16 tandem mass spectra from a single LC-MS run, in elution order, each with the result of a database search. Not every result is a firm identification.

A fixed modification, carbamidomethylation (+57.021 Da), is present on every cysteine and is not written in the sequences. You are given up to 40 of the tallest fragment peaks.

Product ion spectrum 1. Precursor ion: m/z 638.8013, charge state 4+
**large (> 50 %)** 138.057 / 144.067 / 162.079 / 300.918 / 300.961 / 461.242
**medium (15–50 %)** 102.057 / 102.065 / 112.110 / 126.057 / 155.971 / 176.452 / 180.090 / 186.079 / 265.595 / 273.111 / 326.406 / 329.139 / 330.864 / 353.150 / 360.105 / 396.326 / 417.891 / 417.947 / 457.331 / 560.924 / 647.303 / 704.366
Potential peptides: no reliable match

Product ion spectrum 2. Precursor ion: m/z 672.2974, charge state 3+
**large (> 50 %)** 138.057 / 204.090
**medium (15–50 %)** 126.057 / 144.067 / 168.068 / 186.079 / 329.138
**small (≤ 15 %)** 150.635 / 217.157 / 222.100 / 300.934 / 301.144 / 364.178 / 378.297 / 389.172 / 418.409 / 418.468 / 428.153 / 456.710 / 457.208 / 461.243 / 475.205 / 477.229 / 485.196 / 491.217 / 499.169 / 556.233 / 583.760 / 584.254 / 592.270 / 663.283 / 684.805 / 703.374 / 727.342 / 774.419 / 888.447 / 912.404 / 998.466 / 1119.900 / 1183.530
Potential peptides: no peptide assigned

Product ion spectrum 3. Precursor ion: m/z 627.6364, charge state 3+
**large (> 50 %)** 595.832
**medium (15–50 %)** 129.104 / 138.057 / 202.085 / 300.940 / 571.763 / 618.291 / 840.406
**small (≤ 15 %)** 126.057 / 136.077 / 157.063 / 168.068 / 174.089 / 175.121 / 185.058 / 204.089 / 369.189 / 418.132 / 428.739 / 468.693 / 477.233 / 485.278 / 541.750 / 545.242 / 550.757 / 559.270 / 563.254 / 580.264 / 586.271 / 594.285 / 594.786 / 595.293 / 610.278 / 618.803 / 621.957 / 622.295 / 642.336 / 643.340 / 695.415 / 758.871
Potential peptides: not identified

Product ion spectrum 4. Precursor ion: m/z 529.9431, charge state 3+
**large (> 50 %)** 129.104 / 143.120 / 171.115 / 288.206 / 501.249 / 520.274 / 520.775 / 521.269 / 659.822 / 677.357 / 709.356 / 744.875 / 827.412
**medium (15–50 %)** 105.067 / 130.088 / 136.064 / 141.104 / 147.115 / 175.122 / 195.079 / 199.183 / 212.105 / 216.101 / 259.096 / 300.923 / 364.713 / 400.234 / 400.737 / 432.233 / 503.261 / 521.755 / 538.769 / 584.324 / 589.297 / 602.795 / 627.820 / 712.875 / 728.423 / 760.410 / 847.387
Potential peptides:
1. VAVNQATRPEEM(ox)AR (confidence 90%)
Monoisotopic mass: 1586.7835 Da
Mass error: +15.1 ppm
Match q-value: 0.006
Labelled peaks: 175.122 -> y1 | 538.769 -> y9^2+ | 602.795 -> y10^2+ | 659.822 -> y11^2+ | 709.356 -> y12^2+ | 744.875 -> y13^2+ | 171.115 -> b2 | 627.820 -> y11-CH4SO^2+ | 677.357 -> y12-CH4SO^2+ | 712.875 -> y13-CH4SO^2+ | 143.120 -> a2

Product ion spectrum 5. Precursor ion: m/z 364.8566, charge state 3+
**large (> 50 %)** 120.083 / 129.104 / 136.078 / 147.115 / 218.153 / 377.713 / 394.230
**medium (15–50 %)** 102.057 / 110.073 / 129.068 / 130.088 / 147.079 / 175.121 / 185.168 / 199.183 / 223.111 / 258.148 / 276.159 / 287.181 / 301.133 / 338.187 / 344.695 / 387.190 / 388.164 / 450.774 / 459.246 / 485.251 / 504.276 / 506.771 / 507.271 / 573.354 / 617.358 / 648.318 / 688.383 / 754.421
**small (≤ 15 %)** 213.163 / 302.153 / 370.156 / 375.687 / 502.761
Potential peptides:
1. SSYHLVEEK with an M+1 precursor (confidence 90%)
Monoisotopic mass: 1090.5295 Da
Labelled peaks: 147.115 -> y1 | 276.159 -> y2 | 504.276 -> y4 | 617.358 -> y5 | 754.421 -> y6 | 377.713 -> y6^2+ | 459.246 -> y7^2+ | 502.761 -> y8^2+ | 129.104 -> y1-H2O | 130.088 -> y1-NH3 | 258.148 -> y2-H2O | 387.190 -> y3-H2O | 147.079 -> a2 | 185.168 -> internal-LV-CO | 213.163 -> internal-LV | 301.133 -> internal-YH | 370.156 -> internal-SYH-H2O | 388.164 -> internal-SYH | 102.057 -> Imm-E | 110.073 -> Imm-H | 136.078 -> Imm-Y

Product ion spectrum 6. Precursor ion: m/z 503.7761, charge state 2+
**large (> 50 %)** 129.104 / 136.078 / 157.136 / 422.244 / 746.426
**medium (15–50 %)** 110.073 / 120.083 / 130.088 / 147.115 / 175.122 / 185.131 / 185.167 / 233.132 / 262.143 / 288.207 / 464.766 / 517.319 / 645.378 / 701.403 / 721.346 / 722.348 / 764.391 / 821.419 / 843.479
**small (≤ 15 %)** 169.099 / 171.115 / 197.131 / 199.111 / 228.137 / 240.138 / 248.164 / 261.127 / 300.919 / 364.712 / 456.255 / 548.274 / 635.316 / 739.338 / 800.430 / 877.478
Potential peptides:
1. YPTQTQLR (confidence 95%)
Monoisotopic mass: 1005.5243 Da
Mass error: +13.2 ppm
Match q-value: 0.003
Labelled peaks: 175.122 -> y1 | 288.207 -> y2 | 517.319 -> y4 | 645.378 -> y5 | 746.426 -> y6 | 843.479 -> y7 | 422.244 -> y7^2+ | 261.127 -> b2 | 364.712 -> y6-H2O^2+ | 233.132 -> a2 | 136.078 -> Imm-Y

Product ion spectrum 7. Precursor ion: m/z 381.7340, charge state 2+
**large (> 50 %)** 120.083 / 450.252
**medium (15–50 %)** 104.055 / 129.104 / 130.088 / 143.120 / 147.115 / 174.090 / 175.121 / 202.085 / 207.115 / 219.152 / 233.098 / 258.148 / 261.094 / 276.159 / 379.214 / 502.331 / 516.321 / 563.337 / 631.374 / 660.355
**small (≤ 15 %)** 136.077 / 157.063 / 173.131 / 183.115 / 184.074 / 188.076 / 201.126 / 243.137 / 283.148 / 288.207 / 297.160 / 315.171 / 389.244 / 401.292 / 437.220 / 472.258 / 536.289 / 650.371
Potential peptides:
1. FVANIAK (confidence 35%)
Labelled peaks: 147.115 -> y1 | 516.321 -> y5 | 129.104 -> y1-H2O | 130.088 -> y1-NH3 | 201.126 -> y2-NH3 | 219.152 -> a2 | 120.083 -> Imm-F

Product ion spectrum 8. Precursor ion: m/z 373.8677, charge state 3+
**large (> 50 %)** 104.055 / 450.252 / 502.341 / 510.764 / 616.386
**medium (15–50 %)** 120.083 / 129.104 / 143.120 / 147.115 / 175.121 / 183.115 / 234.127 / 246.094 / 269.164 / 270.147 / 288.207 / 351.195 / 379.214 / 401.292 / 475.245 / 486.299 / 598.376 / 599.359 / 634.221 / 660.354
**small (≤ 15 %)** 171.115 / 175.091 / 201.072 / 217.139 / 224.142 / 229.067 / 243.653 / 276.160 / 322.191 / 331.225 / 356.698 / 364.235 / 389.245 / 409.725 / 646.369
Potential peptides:
1. VAMIQMDRR (confidence 80%)
Labelled peaks: 175.121 -> y1 | 331.225 -> y2 | 409.725 -> y6^2+ | 475.245 -> y7^2+ | 510.764 -> y8^2+ | 171.115 -> b2 | 143.120 -> a2 | 104.055 -> Imm-M

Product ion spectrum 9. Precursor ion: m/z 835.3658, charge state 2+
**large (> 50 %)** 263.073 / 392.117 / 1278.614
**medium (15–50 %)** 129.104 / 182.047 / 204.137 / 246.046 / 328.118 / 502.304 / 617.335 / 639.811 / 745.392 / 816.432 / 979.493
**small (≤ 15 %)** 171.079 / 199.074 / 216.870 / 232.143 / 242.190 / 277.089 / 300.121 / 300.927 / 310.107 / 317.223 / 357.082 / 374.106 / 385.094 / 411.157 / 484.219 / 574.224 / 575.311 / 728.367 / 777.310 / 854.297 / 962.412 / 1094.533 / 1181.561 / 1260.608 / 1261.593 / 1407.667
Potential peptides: no reliable match

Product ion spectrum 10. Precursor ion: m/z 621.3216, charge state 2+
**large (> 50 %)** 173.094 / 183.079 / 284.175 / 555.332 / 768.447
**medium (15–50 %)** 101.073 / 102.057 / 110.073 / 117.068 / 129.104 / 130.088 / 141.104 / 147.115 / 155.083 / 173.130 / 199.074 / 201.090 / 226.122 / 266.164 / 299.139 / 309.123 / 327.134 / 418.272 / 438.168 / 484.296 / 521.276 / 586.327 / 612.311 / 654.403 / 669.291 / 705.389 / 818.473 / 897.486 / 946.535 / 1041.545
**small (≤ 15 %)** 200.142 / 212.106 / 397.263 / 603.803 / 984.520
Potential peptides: not identified

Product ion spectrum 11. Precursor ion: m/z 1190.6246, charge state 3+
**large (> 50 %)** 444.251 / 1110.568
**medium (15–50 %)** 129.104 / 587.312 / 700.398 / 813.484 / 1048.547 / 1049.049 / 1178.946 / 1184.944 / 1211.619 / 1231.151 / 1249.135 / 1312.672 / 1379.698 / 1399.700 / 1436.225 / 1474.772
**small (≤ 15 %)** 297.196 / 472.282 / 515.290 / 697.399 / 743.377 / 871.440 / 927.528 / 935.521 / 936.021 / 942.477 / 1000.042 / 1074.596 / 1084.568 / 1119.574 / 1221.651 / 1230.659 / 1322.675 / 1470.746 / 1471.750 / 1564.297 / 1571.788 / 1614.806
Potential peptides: no peptide assigned

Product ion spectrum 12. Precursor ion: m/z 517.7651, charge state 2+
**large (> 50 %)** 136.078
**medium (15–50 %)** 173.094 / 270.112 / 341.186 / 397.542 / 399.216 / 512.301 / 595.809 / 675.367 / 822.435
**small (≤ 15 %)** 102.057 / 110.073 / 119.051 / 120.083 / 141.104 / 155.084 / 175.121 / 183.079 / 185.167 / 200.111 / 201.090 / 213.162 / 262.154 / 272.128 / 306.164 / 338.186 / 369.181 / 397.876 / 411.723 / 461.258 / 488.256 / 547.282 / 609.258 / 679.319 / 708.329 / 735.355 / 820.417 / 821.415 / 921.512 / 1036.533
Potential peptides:
1. IWSMDINR (confidence 30%)
Labelled peaks: 175.121 -> y1 | 735.355 -> y6

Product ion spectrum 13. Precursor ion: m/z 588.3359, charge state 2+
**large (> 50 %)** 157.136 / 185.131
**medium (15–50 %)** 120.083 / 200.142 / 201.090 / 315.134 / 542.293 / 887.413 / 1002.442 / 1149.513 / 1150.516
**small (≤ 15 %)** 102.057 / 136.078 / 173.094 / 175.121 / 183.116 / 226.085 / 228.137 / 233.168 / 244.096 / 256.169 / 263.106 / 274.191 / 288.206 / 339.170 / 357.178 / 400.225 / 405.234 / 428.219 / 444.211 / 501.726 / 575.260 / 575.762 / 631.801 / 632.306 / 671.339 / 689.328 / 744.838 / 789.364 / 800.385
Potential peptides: no peptide assigned

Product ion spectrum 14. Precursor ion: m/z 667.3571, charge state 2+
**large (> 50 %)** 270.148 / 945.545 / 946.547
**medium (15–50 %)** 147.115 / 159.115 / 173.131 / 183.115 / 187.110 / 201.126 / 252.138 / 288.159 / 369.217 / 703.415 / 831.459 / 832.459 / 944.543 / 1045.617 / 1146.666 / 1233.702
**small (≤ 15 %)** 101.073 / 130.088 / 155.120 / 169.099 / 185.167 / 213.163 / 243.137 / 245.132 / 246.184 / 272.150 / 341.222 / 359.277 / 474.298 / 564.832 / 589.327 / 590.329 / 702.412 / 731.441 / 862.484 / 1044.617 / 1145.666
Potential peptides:
1. IDCIEM(ox)KIPAK (confidence 50%)
Labelled peaks: 147.115 -> y1 | 703.415 -> y6 | 832.459 -> y7 | 945.545 -> y8 | 130.088 -> y1-NH3 | 201.126 -> a2

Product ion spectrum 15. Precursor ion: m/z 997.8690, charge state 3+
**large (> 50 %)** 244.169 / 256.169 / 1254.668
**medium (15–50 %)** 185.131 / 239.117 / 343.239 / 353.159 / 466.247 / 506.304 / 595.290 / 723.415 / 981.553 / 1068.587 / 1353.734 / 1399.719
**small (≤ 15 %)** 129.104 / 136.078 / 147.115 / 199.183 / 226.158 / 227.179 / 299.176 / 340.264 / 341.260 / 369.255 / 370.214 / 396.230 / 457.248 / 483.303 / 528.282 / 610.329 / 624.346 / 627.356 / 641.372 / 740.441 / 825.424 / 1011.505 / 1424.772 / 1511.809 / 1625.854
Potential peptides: unidentified

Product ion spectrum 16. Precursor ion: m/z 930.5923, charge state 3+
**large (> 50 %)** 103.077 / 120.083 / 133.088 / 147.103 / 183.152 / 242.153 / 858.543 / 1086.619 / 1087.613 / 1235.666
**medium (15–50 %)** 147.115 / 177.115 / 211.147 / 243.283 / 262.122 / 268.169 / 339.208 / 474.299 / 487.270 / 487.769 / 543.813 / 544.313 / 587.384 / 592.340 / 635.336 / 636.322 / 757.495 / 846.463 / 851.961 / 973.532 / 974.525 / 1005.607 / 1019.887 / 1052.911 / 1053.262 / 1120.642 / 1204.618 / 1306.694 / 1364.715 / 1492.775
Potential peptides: not identified

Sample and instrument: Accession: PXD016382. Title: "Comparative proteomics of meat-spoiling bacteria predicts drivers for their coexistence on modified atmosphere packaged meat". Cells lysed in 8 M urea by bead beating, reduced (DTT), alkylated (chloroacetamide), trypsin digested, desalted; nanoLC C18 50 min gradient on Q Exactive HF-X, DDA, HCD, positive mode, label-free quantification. Conditions of this sample: material: bacterial cells; medium: meat simulation medium; time: exponential growth phase. The peptides result from digestion with trypsin. Mass spectrometer Q Exactive HF-X, fragmentation HCD.